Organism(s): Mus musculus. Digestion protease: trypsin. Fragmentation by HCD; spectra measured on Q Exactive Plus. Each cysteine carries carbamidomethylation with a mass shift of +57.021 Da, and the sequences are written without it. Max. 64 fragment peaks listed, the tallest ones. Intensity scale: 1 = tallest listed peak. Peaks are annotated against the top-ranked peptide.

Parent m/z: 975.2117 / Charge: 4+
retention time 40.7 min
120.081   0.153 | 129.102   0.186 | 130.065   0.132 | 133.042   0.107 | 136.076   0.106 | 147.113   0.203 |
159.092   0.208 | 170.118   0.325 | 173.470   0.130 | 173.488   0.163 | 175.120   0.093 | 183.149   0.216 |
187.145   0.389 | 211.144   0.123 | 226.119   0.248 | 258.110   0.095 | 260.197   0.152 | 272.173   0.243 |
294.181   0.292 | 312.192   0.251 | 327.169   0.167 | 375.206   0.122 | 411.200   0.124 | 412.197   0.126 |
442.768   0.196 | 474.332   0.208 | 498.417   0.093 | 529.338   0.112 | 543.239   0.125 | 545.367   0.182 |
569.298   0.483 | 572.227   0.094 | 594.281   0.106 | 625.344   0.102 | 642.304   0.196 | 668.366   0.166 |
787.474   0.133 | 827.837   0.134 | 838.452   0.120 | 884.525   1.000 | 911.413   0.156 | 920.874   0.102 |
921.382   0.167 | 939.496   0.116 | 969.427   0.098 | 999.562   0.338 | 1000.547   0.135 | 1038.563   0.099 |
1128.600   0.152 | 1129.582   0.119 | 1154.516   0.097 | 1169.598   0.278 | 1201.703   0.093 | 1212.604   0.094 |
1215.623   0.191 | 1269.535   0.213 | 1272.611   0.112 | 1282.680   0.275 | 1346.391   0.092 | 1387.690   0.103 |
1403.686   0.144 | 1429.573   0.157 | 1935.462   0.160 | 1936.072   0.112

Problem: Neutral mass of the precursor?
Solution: 3896.818 Da, which is the difference m/z − 1.00728 multiplied by 4.

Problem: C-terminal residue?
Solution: K (lysine).

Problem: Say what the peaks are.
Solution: imm F (120.081), y1-H2O (129.102), imm C(cam) (133.042), imm Y (136.076), y1 (147.113), imm W (159.092), y2 (260.197), int. PIT-H2O (294.181), int. PIT (312.192), int. PNQA (411.200), int. PQW (412.197), y7^2+ (442.768), y3 (474.332), int. PQWM (543.239), y4 (545.367), b5 (594.281), y6 (787.474), b15^2+ (827.837), y7 (884.525), b8 (911.413), b16^2+ (920.874), b16^2+ iso1 (921.382), y8 (999.562), y9 (1128.600), b11 (1154.516), y10 (1215.623), b12 (1269.535), y12 (1403.686), b13 (1429.573)

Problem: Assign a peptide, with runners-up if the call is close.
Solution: KFCASGPYGGEDCPQWMVPITISTSEDPNQAK(+86.04)LK - strong

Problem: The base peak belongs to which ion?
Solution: m/z 884.525 is due to y7, that is, the last 7 residues (PNQAKLK), charge 1+.

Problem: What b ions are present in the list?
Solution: b5, b8, b11, b12, b13, b15 and b16.